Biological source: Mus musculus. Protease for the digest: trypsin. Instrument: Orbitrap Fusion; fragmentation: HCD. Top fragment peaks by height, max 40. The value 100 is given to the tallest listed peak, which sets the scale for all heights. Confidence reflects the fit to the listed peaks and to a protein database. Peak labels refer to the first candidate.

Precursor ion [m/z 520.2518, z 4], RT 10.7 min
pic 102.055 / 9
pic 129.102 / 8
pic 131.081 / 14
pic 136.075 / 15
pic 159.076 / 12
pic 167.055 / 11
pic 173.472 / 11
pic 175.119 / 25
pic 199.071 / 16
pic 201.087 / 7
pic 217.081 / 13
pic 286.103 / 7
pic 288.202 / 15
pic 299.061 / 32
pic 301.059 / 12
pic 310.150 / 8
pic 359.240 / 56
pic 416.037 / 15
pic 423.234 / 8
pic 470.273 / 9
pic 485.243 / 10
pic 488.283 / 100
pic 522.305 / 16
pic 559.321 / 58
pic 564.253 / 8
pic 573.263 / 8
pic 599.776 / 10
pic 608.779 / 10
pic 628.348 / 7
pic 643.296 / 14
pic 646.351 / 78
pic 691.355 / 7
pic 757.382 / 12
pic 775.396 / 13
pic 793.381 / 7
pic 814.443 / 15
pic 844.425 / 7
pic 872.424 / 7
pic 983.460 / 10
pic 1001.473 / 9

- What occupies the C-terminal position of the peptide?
  R (arginine).

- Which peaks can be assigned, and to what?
  175.119 y1, 288.202 y2, 359.240 y3, 488.283 y4, 559.321 y5, 646.351 y6, 775.396 y7, 217.081 b2, 872.424 b6, 1001.473 b7, 573.263 b9++, 608.779 b10++, 470.273 y4-H2O, 757.382 y7-H2O, 199.071 b2-H2O, 691.355 b5-H2O, 983.460 b7-H2O, 564.253 b9-H2O++, 599.776 b10-H2O++, 643.296 b11-H2O++, 102.055 a1, 844.425 a6, 131.081 internal SA-CO, 159.076 internal SA, 201.087 internal AE, 136.075 Imm-Y

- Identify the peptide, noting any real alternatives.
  {"ESK[+114.0429]HLYEGSASESAEALR": "high, 99%"}

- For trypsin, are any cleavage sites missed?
  Missed cleavages: none.

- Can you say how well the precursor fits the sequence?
  From the calculated m/z, 520.2501, an error of +3.3 ppm follows.

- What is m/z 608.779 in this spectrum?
  m/z 608.779 corresponds to b10++, i.e. the first 10 residues (ESKHLYEGSA), charge 2+.

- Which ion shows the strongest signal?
  Ion: y4. m/z: 488.283. Corresponds to the last 4 residues (EALR), charge 1+.